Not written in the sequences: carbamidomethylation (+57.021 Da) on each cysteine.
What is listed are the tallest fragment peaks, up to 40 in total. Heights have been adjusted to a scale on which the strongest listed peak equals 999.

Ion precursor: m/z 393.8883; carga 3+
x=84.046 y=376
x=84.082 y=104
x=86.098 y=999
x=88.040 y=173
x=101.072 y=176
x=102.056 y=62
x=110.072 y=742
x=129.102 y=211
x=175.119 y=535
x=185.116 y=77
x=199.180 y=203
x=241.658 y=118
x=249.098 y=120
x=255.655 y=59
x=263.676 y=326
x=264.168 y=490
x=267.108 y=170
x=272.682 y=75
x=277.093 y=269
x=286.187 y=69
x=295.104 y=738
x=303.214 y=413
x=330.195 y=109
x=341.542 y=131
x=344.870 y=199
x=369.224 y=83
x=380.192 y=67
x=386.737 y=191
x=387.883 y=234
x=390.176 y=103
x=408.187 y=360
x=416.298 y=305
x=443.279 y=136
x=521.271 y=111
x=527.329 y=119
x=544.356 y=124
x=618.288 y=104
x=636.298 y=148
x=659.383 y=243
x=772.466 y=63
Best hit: [+27.9949]-EHLLDQLKR
Match probability: 80%
Observed mass: 1178.643 Da
Assignments:
m/z 175.119: y(1)
m/z 303.214: y(2)
m/z 416.298: y(3)
m/z 544.356: y(4)
m/z 272.682: y(4)++
m/z 659.383: y(5)
m/z 330.195: y(5)++
m/z 772.466: y(6)
m/z 386.737: y(6)++
m/z 443.279: y(7)++
m/z 341.542: y(8)+++
m/z 295.104: b(2)
m/z 408.187: b(3)
m/z 521.271: b(4)
m/z 636.298: b(5)
m/z 286.187: y(2)-NH3
m/z 527.329: y(4)-NH3
m/z 264.168: y(4)-NH3++
m/z 277.093: b(2)-H2O
m/z 390.176: b(3)-H2O
m/z 618.288: b(5)-H2O
m/z 267.108: a(2)
m/z 380.192: a(3)
m/z 387.883: precursor-H2O+++
m/z 84.046: immonium E-H2O
m/z 84.082: immonium K-NH3
m/z 86.098: immonium L/I
m/z 88.040: immonium D
m/z 101.072: immonium Q
m/z 102.056: immonium E
m/z 110.072: immonium H

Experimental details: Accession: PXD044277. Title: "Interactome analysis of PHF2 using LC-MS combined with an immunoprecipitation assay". The biological source of the sample is Homo sapiens. Recorded for this sample: strain: HepG2; material: cells; genotype: overexpression of Flag/SBP-tagged PHF2; extract: anti-Flag affinity pull-down; treatment: bait: Flag/SBP-PHF2. Proteolysis was carried out with trypsin. Instrument and fragmentation method: Q Exactive, HCD.